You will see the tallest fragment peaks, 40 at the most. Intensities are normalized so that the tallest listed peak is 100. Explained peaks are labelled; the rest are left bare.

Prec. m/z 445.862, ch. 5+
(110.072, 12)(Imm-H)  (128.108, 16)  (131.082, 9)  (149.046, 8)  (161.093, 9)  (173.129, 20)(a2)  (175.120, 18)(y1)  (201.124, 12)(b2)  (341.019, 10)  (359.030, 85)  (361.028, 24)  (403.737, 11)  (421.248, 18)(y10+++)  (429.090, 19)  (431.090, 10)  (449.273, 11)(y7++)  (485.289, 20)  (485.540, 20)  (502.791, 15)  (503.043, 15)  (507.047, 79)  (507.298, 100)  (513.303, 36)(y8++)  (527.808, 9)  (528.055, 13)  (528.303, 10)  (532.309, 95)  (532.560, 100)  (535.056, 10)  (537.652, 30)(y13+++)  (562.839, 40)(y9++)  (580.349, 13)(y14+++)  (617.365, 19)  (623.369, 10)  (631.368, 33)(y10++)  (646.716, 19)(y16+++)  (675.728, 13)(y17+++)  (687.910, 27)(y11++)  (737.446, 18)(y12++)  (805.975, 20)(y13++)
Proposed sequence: VTSAQKHVLHVQLNRPNKR (99%)
Modified residues: none
Calculated monoisotopic mass: 2224.2665 Da
Matched intensity: 32%
Source protein: Delta(3,5)-Delta(2,4)-dienoyl-CoA isomerase, mitochondrial (ECH1, Q13011)
Taxon: Homo sapiens

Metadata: The sample material stems from Homo sapiens. Protease: trypsin. Precursors were fragmented using HCD.